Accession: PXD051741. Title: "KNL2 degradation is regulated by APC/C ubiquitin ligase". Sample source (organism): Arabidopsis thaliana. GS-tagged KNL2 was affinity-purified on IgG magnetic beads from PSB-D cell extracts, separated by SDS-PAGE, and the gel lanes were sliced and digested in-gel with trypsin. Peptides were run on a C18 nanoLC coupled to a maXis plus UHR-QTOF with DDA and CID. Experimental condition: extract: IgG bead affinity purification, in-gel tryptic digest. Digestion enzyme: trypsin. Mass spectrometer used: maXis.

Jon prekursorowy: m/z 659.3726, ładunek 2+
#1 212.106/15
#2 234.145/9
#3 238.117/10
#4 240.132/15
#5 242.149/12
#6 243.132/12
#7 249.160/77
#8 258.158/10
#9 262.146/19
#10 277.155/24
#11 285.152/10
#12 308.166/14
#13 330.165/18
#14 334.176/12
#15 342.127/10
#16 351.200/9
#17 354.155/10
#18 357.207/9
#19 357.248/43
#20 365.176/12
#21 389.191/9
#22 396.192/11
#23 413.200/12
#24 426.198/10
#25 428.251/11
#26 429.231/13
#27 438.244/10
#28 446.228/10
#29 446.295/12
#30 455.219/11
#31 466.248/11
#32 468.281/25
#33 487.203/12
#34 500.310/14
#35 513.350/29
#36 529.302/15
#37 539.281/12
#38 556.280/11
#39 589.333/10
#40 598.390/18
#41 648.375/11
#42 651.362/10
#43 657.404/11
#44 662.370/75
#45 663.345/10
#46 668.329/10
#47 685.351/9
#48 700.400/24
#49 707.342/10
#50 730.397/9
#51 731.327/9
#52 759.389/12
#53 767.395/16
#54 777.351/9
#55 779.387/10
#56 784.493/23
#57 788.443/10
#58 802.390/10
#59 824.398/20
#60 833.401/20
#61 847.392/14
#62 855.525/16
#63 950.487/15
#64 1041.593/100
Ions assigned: 357.25 y(3) | 598.39 y(5) | 784.49 y(7) | 855.53 y(8) | 1041.59 y(10) | 277.16 b(2) | 334.18 b(3) | 468.28 y(4)-NH3 | 249.16 a(2) | 428.25 int. SVLQ
First choice: YIGEASVLQPLK - firm
Formula: C61H100N14O18
Calculated mass: 1316.7340 Da
Precursor error: -2.5 ppm
Backbone bonds with an ion: 6 of 11
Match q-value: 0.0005
Precursor neutral mass: 1316.731 Da
Stretches of unproven order: Y1-I2, S6-V7, L8-Q9, P10-K12